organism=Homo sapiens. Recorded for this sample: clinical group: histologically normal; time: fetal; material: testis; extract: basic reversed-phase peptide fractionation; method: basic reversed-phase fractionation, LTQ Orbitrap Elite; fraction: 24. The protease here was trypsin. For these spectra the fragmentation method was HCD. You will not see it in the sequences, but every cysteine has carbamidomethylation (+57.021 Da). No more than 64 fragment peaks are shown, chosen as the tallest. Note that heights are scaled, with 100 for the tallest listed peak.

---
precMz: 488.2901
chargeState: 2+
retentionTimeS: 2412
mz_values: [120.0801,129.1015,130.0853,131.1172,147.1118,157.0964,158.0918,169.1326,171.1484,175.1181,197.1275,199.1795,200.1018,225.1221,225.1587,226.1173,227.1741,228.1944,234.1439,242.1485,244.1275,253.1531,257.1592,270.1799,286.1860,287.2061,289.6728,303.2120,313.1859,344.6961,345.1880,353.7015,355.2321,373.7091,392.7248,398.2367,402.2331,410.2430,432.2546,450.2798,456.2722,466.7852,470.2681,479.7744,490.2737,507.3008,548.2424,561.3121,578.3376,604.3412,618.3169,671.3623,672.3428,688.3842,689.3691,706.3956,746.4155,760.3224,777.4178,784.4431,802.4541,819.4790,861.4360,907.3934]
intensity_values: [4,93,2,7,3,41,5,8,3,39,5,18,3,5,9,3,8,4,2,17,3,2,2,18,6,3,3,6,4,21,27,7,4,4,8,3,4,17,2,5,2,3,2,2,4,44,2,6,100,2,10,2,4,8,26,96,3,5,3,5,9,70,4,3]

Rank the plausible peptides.
  [Carbamyl]-ILQAGFKR, 0.99

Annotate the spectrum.
immonium F 120.0801; a1 129.1015; b1 157.0964; y1-17 158.0918; y1 175.1181; internal QA 200.1018; internal LQ 242.1485; b2 270.1799; y2-17 286.1860; y5^2 289.6728; y2 303.2120; internal LQA 313.1859; y6-17^2 345.1880; y6^2 353.7015; b3 398.2367; y7^2 410.2430; y3 450.2798; precursor-17^2 479.7744; y4-17 490.2737; y4 507.3008; y5-17 561.3121; y5 578.3376; y6-17 689.3691; y6 706.3956; y7-17 802.4541; y7 819.4790